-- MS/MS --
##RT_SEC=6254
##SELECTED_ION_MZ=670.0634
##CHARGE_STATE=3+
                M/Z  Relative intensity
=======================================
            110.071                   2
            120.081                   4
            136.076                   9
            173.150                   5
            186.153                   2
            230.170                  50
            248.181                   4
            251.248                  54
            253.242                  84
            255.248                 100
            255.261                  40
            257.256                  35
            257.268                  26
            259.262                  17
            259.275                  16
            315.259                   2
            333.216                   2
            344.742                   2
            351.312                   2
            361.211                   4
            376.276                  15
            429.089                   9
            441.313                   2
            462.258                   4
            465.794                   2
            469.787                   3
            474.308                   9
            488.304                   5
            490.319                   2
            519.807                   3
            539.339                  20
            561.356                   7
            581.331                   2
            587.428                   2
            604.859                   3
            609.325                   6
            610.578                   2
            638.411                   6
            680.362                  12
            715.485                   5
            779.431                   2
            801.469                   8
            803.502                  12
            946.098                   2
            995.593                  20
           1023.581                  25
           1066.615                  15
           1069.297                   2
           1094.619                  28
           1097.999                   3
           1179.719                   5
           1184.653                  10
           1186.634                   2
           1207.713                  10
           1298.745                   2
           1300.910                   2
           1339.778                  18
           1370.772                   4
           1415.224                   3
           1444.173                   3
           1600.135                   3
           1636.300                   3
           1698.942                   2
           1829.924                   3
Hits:
1. (+229.16)-K(+229.16)E(+57.02)SYAIYVYK(+229.16) - 40%
Assignments: 136.076: imm(Y), 230.170: intact tag, 376.276: y1, 539.339: y2, 587.428: b1, 638.411: y3, 801.469: y4, 995.593: a4, 1023.581: b4, 1094.619: b5, 1179.719: a6, 1207.713: b6, 1370.772: b7

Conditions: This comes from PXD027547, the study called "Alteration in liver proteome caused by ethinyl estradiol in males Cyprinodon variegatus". Taxon: Cyprinodon variegatus. Recorded for this sample: run type: fraction series; material: liver; sex: male; TMT mix: 5 ethinyl estradiol 100 ng/L pools and 5 solvent control (DMSO) pools; time: 7 days exposure. Protease: trypsin. Data were collected on LTQ Orbitrap Elite.